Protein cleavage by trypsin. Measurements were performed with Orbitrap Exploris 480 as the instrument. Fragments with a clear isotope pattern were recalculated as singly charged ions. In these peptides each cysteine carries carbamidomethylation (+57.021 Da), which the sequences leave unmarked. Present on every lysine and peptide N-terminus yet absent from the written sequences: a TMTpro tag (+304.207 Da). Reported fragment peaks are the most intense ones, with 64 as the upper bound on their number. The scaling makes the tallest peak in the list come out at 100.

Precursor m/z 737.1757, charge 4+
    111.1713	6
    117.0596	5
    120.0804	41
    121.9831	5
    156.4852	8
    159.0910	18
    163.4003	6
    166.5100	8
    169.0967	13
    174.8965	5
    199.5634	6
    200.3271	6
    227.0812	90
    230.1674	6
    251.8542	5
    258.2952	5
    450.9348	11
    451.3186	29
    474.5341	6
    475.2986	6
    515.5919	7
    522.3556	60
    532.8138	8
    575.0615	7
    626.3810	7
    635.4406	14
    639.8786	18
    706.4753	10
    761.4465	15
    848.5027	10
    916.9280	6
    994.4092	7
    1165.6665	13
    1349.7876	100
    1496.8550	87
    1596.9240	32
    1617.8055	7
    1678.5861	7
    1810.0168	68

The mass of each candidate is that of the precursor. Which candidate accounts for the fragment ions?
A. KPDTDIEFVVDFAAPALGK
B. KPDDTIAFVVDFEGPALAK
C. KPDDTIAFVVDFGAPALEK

Final answer: B, KPDDTIAFVVDFEGPALAK.

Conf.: 99%
Assigned peaks: 451.3186 [y1]; 522.3556 [y2]; 635.4406 [y3]; 706.4753 [y4]; 475.2986 [b3++]; 532.8138 [b4++]; 1165.6665 [b5]; 639.8786 [b6++]; 1349.7876 [b7]; 1496.8550 [b8]; 1810.0168 [b11]; 169.0967 [int PA]; 120.0804 [imm F]